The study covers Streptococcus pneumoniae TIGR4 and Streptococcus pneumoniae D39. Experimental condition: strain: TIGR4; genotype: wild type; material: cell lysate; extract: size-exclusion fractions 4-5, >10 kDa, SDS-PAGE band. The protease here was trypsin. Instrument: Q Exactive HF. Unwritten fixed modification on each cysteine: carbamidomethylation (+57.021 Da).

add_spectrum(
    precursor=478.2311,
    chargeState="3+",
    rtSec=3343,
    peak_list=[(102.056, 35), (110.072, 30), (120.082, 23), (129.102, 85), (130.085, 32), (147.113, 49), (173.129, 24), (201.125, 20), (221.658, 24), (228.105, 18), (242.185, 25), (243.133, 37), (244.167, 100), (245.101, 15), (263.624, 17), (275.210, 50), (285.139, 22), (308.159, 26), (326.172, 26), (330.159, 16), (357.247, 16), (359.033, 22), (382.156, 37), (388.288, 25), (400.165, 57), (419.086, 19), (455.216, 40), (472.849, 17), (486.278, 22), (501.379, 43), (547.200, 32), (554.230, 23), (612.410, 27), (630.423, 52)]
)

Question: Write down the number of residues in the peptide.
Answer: The peptide has 12 residues.

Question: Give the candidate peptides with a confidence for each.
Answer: {"HFDM(ox)AETVELPK": "firm, 99%"}

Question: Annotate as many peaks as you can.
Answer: 102.056 = Imm-E, 110.072 = Imm-H, 120.082 = Imm-F, 129.102 = y1-H2O, 130.085 = y1-NH3, 147.113 = y1, 244.167 = y2, 285.139 = b2, 357.247 = y3, 382.156 = b3-H2O, 400.165 = b3, 547.200 = b4

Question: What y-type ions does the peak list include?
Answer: y1, y2 and y3.

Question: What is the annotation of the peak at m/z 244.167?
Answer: It is y2 at m/z 244.167: the last 2 residues (PK), charge 1+.

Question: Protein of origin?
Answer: Cell division protein FtsZ (ftsZ, A0A0H2ZNE0, Streptococcus pneumoniae), residues 350 to 361.

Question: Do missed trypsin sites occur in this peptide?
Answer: No missed sites.